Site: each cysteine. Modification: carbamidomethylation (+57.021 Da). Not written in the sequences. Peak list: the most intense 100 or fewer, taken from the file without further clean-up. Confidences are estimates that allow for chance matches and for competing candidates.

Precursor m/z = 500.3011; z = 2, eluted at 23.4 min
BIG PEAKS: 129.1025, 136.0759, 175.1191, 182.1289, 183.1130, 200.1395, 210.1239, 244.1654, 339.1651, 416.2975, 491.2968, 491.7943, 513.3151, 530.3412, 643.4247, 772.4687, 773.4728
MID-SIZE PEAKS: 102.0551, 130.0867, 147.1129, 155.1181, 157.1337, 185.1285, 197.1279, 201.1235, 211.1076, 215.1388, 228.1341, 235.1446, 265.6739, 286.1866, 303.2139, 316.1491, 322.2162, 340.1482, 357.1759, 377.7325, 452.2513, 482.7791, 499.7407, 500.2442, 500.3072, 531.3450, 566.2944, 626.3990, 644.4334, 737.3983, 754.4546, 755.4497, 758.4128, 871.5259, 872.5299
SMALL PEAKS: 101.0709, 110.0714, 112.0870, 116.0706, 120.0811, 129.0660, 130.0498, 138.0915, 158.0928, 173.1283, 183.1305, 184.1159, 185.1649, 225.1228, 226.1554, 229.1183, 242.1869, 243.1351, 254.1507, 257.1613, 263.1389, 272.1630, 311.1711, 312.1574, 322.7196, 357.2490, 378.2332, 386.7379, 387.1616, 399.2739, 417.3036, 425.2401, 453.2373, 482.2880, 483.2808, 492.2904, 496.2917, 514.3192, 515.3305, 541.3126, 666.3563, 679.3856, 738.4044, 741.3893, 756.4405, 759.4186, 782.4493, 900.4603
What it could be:
#1 QVEINLKR	secure
Mods: none | Molecular formula: C43H78N14O13 | Precursor error: +0.4 ppm | Measured neutral mass: 998.588 Da | Order taken from the database: Q1-V2
What each peak is: 101.0709 is a1; 102.0551 is imm. E; 112.0870 is imm. R-NH3; 158.0928 is y1-NH3; 175.1191 is y1; 200.1395 is a2; 201.1235 is int VE-CO; 210.1239 is b2-H2O; 211.1076 is b2-NH3; 215.1388 is int EI-CO; 225.1228 is int EI-H2O; 228.1341 is b2; 229.1183 is int VE; 242.1869 is int LK; 243.1351 is int EI; 257.1613 is y4-NH3++; 265.6739 is y4++; 286.1866 is y2-NH3; 303.2139 is y2; 322.2162 is y5++; 322.7196 is y5++ M+1; 339.1651 is b3-H2O; 340.1482 is b3-NH3; 357.1759 is b3; 377.7325 is y6-H2O++; 378.2332 is y6-H2O++ M+1; 386.7379 is y6++; 399.2739 is y3-NH3; 416.2975 is y3; 417.3036 is y3 M+1; 452.2513 is b4-H2O; 453.2373 is b4-NH3; 491.2968 is prec-H2O++; 491.7943 is prec-H2O++ M+1; 513.3151 is y4-NH3; 514.3192 is y4-NH3 M+1; 530.3412 is y4; 531.3450 is y4 M+1; 566.2944 is b5-H2O; 626.3990 is y5-NH3; 643.4247 is y5; 644.4334 is y5 M+1; 754.4546 is y6-H2O; 772.4687 is y6; 773.4728 is y6 M+1

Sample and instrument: Experimental condition: run type: standard. Fragmentation | HCD. These are synthetic peptides, not a digest.